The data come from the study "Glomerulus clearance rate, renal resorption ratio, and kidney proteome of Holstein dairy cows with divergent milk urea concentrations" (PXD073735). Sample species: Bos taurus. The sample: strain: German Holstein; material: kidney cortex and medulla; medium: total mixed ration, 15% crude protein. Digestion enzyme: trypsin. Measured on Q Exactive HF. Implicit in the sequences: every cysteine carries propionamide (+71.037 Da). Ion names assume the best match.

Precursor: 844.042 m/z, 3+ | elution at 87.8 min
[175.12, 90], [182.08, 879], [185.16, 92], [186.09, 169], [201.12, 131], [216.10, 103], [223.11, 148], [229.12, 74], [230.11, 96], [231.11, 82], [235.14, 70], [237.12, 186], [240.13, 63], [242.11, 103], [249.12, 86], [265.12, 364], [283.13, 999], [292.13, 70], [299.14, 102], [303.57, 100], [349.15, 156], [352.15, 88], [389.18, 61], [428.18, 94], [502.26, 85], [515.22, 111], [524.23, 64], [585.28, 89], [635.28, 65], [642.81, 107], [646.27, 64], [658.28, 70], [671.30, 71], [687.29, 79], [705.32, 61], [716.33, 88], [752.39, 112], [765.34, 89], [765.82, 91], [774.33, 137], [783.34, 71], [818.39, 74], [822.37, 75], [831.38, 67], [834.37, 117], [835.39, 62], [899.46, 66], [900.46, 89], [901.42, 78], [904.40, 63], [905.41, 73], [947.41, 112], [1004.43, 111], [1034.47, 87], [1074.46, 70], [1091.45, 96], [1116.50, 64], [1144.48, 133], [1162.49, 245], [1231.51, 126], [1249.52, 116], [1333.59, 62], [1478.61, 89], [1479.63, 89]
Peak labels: y(1) (182.08), y(2) (283.13), b(2) (186.09), b(3) (349.15), b(5) (585.28), b(9) (947.41), b(10) (1004.43), b(11) (1091.45), b(12) (1162.49), b(13) (1249.52), b(16)(2+) (783.34), y(2)-H2O (265.12), y(3)-H2O (428.18), y(4)-H2O (515.22), y(7)-H2O (834.37), y(9)-H2O (1034.47), b(12)-H2O (1144.48), b(13)-H2O (1231.51), b(16)-H2O(2+) (774.33), b(18)-H2O(2+) (904.40), internal-SL (201.12), internal-QS (216.10), internal-TQ (230.11), internal-FT-H2O (231.11), internal-FT (249.12), internal-QY (292.13), internal-SYT (352.15)
Shortlist:
  GQYVHMGSSGSASTQSLFTASYTY: very high
Modifications: none
Share of listed intensity explained: 61%
Bond coverage: 11 of 23
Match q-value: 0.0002
From protein: Fructose-bisphosphate aldolase B (ALDOB, Q3T0S5)
Residues the ladder does not order: G1-Q2, V4-H5, M6-S9, T14-S16, L17-Y22